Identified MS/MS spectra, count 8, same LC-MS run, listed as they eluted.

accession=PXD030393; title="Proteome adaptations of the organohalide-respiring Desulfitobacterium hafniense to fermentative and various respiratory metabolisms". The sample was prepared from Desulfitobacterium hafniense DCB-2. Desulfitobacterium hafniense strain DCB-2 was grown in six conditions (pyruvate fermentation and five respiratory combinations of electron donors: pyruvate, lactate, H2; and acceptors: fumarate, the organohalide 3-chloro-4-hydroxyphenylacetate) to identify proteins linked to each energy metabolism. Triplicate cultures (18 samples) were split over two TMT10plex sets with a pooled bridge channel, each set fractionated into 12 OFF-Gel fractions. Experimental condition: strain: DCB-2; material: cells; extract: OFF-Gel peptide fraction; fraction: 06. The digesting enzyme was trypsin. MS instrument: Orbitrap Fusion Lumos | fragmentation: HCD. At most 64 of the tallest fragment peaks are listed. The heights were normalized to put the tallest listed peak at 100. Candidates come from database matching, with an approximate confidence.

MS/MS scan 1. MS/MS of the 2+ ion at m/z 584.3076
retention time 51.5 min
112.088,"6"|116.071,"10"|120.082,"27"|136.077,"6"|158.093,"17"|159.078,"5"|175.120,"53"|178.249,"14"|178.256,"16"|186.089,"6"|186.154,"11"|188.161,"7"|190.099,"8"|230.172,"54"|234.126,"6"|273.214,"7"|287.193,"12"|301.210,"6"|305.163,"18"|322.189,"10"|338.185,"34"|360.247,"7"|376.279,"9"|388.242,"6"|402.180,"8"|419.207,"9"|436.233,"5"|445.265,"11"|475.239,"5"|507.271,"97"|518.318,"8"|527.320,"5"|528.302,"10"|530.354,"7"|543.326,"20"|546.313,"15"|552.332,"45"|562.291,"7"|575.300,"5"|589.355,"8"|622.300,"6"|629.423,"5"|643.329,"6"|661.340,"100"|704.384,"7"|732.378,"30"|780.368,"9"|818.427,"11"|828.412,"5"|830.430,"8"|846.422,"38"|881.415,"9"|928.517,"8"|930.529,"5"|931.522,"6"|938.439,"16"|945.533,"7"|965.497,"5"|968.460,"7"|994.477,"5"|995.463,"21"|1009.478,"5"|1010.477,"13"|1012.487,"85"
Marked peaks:
* 175.12 = y1 +R
* 322.19 = y2 +F
* 436.23 = y3 +N
* 507.27 = y4 +A
* 622.30 = y5 +D
* 780.37 = y7 +GT
* 881.42 = y8 +T
* 287.19 = b1 +[TMT6plex]-G
* 388.24 = b2 +T
* 445.27 = b3 +G
* 546.31 = b4 +T
* 661.34 = b5 +D
* 732.38 = b6 +A
* 846.42 = b7 +N
* 158.09 = y1-NH3
* 305.16 = y2-NH3
* 419.21 = y3-NH3
* 528.30 = b4-H2O
* 643.33 = b5-H2O
* 828.41 = b7-H2O
* 360.25 = a2
* 518.32 = a4
* 704.38 = a6
* 818.43 = a7
* 575.30 = precursor-H2O++
* 159.08 = int. TG
* 186.09 = int. AN
* 112.09 = Imm-R-NH3
* 120.08 = Imm-F
* 230.17 = tag ion
Likeliest peptide: [TMT6plex]-GTGTDANFR
Chance of being right: 99%
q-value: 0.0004; Organism: Desulfitobacterium hafniense

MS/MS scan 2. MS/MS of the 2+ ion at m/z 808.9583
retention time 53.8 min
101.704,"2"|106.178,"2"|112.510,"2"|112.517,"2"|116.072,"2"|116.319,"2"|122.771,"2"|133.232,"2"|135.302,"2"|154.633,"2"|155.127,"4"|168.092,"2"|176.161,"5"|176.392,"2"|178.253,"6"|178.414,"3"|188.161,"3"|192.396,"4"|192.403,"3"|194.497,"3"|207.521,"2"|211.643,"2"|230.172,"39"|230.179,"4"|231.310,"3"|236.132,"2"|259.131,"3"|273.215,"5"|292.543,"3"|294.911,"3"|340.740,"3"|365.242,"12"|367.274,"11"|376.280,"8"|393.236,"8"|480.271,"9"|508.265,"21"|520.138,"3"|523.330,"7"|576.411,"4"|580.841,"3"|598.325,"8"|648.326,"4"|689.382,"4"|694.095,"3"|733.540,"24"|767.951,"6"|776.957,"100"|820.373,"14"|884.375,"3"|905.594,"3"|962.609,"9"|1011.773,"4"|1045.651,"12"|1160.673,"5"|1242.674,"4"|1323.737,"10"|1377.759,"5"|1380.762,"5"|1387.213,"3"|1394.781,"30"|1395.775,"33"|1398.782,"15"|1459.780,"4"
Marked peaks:
* 376.28 = y1 +K[TMT6plex]
* 733.54 = y2 +K[TMT6plex]
* 905.59 = y4 +GD
* 962.61 = y5 +G
* 393.24 = b1 +[TMT6plex]-Y
* 508.27 = b2 +D
* 884.38 = b6
* 1045.65 = y6-CH4SO
* 1160.67 = y7-CH4SO
* 648.33 = b4-CH4SO
* 820.37 = b6-CH4SO
* 365.24 = a1
* 480.27 = a2
* 776.96 = precursor-CH4SO++
* 230.17 = tag ion
Likeliest peptide: [TMT6plex]-YDM[Oxidation]GGDK[TMT6plex]K[TMT6plex]
Chance of being right: 99%
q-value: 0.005; Organism: Desulfitobacterium hafniense

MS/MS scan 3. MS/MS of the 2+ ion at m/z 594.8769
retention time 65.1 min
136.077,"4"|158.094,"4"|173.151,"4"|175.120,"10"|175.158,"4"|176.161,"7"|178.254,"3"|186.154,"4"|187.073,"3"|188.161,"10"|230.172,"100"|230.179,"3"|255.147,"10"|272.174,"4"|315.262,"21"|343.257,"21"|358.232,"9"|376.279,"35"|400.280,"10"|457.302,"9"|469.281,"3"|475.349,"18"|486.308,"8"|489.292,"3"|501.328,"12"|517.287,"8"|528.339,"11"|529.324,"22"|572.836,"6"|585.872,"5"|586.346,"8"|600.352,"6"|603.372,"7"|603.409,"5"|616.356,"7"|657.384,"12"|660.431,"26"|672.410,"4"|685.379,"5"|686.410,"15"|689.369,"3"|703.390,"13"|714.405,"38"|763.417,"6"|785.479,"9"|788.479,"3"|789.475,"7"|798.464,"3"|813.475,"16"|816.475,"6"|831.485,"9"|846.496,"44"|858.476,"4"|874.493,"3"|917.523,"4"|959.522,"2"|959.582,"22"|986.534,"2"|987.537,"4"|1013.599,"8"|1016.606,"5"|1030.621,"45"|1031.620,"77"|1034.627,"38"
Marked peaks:
* 376.28 = y1 +K[TMT6plex]
* 475.35 = y2 +V
* 603.41 = y3 +Q
* 660.43 = y4 +G
* 789.48 = y5 +E
* 846.50 = y6 +G
* 343.26 = b1 +[TMT6plex]-L
* 400.28 = b2 +G
* 529.32 = b3 +E
* 586.35 = b4 +G
* 714.41 = b5 +Q
* 813.48 = b6 +V
* 315.26 = a1
* 501.33 = a3
* 686.41 = a5
* 785.48 = a6
* 585.87 = precursor-H2O++
* 230.17 = tag ion
Likeliest peptide: [TMT6plex]-LGEGQVK[TMT6plex]
Chance of being right: 99%
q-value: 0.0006; Organism: Desulfitobacterium hafniense

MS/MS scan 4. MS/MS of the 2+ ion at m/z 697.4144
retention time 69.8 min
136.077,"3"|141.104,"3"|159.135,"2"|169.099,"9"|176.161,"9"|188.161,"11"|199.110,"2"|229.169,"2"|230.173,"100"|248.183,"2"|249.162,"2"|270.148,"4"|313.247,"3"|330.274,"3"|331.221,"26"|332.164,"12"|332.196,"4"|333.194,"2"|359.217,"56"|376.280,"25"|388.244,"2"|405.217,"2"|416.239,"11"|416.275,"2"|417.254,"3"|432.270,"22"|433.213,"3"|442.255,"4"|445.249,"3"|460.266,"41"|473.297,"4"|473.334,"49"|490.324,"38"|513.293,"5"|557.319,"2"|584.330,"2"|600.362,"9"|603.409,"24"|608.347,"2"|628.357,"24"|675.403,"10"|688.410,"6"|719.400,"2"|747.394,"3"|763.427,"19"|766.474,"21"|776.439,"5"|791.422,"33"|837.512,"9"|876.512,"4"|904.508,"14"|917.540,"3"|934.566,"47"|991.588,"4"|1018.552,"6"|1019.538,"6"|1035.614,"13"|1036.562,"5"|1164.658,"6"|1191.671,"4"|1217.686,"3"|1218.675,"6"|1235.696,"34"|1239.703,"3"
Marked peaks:
* 376.28 = y1 +K[TMT6plex]
* 490.32 = y2 +N
* 603.41 = y3 +I
* 766.47 = y4 +Y
* 837.51 = y5 +A
* 934.57 = y6 +P
* 1035.61 = y7 +T
* 359.22 = b1 +[TMT6plex]-E
* 460.27 = b2 +T
* 557.32 = b3 +P
* 628.36 = b4 +A
* 791.42 = b5 +Y
* 904.51 = b6 +I
* 1018.55 = b7 +N
* 473.30 = y2-NH3
* 917.54 = y6-NH3
* 442.26 = b2-H2O
* 331.22 = a1
* 432.27 = a2
* 600.36 = a4
* 763.43 = a5
* 876.51 = a6
* 688.41 = precursor-H2O++
* 141.10 = int. PA-CO
* 169.10 = int. PA
* 199.11 = int. TP
* 270.15 = int. TPA
* 332.16 = int. PAY
* 433.21 = int. TPAY
* 445.25 = int. PAYI
* 136.08 = Imm-Y
* 230.17 = tag ion
Likeliest peptide: [TMT6plex]-ETPAYINK[TMT6plex]
Chance of being right: 99%
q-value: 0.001; Organism: Desulfitobacterium hafniense

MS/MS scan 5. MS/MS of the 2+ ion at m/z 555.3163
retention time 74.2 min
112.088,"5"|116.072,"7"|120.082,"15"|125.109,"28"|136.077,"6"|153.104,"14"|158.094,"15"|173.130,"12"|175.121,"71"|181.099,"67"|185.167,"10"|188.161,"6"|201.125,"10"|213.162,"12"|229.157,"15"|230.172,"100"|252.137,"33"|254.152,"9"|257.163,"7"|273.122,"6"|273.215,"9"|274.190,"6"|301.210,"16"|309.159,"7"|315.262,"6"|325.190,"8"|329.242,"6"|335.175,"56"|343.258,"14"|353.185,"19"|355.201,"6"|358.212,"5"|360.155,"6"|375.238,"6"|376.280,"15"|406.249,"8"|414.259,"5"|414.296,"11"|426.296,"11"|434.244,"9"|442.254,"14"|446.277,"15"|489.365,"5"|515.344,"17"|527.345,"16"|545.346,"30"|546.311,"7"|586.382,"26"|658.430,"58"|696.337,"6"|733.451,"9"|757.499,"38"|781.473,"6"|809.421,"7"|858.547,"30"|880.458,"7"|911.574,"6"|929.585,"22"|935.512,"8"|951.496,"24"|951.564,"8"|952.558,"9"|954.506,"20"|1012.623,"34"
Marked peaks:
* 175.12 = y1 +R
* 696.34 = y6
* 809.42 = y7 +L
* 301.21 = b1 +[TMT6plex]-A
* 414.30 = b2 +L
* 515.34 = b3 +T
* 586.38 = b4 +A
* 733.45 = b5 +F
* 935.51 = b7 +SD
* 158.09 = y1-NH3
* 273.12 = y2-NH3
* 360.16 = y3-NH3
* 273.22 = a1
* 546.31 = precursor-H2O++
* 112.09 = Imm-R-NH3
* 120.08 = Imm-F
* 230.17 = tag ion
Likeliest peptide: [TMT6plex]-ALTAFSDR
Chance of being right: 99%
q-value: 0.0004; Organism: Desulfitobacterium hafniense

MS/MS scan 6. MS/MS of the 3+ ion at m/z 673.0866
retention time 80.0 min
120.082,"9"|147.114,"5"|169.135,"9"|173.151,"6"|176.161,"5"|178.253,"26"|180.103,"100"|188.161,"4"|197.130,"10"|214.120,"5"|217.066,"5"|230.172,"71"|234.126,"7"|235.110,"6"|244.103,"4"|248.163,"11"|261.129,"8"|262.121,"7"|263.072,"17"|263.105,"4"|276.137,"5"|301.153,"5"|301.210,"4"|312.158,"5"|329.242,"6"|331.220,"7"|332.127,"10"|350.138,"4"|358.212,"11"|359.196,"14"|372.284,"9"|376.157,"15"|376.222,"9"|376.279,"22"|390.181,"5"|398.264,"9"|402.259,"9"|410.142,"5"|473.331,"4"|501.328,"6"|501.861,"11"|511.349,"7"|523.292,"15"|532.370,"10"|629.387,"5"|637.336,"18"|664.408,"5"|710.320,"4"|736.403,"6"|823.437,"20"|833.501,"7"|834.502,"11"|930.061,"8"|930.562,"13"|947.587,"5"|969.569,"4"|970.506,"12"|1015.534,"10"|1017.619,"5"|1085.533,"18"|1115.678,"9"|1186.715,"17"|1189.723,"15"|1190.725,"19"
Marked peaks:
* 376.28 = y1 +K[TMT6plex]
* 532.37 = y3 +GV
* 501.86 = y5++ +K[TMT6plex]L
* 331.22 = b1 +[TMT6plex]-T
* 402.26 = b2 +A
* 501.33 = b3 +V
* 629.39 = b4 +Q
* 1015.53 = b8
* 473.33 = a3
* 230.17 = tag ion
Likeliest peptide: [TMT6plex]-TAVQAEADK[TMT6plex]LGVK[TMT6plex]
Chance of being right: 90%
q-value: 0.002; Organism: Desulfitobacterium hafniense

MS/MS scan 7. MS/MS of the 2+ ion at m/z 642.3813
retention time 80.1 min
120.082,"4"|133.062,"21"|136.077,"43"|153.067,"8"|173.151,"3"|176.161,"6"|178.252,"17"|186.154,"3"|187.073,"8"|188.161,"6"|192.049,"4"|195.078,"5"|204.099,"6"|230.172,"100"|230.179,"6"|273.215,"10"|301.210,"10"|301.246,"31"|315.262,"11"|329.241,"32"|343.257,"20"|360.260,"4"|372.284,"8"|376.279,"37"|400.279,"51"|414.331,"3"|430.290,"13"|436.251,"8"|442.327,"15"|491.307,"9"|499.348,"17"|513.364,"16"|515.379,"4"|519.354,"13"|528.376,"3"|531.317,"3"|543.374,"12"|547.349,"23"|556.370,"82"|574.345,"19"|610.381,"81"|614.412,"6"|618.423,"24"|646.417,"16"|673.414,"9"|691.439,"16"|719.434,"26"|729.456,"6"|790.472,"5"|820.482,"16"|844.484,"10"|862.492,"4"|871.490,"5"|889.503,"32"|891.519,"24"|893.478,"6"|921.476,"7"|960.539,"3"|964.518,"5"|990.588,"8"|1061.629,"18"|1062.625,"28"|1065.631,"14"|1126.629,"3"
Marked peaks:
* 376.28 = y1 +K[TMT6plex]
* 491.31 = y2 +D
* 329.24 = b1 +[TMT6plex]-V
* 400.28 = b2 +A
* 547.35 = b3 +F
* 646.42 = b4 +V
* 574.35 = y3-CH4SO
* 673.41 = y4-CH4SO
* 820.48 = y5-CH4SO
* 891.52 = y6-CH4SO
* 729.46 = b5-CH4SO
* 844.48 = b6-CH4SO
* 301.25 = a1
* 372.28 = a2
* 519.35 = a3
* 618.42 = a4
* 610.38 = precursor-CH4SO++
* 120.08 = Imm-F
* 230.17 = tag ion
Likeliest peptide: [TMT6plex]-VAFVM[Oxidation]DK[TMT6plex]
Chance of being right: 98%
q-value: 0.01; Organism: Desulfitobacterium hafniense

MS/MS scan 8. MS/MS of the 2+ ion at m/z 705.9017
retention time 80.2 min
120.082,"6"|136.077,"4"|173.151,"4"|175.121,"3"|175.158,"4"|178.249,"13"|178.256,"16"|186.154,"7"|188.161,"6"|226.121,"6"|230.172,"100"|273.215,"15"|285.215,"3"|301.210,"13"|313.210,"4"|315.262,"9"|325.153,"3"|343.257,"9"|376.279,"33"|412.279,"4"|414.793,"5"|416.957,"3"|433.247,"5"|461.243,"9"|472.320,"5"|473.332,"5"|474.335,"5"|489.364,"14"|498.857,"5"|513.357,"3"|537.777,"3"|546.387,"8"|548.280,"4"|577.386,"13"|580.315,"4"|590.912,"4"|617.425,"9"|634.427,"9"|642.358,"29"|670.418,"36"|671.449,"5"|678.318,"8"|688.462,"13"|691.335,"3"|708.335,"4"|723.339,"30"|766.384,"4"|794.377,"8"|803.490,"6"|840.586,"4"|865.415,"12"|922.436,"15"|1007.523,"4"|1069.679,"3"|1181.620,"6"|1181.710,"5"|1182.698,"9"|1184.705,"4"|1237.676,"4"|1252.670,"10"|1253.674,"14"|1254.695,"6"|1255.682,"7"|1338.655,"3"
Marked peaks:
* 376.28 = y1 +K[TMT6plex]
* 489.36 = y2 +I
* 546.39 = y3 +G
* 617.43 = y4 +A
* 688.46 = y5 +A
* 803.49 = y6 +D
* 301.21 = b1 +[TMT6plex]-A
* 461.24 = b2 +C[Carbamidomethyl]
* 723.34 = b4 +FD
* 794.38 = b5 +A
* 865.42 = b6 +A
* 922.44 = b7 +G
* 273.22 = a1
* 433.25 = a2
* 580.32 = a3
* 766.38 = a5
* 120.08 = Imm-F
* 230.17 = tag ion
Likeliest peptide: [TMT6plex]-AC[Carbamidomethyl]FDAAGIK[TMT6plex]
Chance of being right: 99%
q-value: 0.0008; Organism: Desulfitobacterium hafniense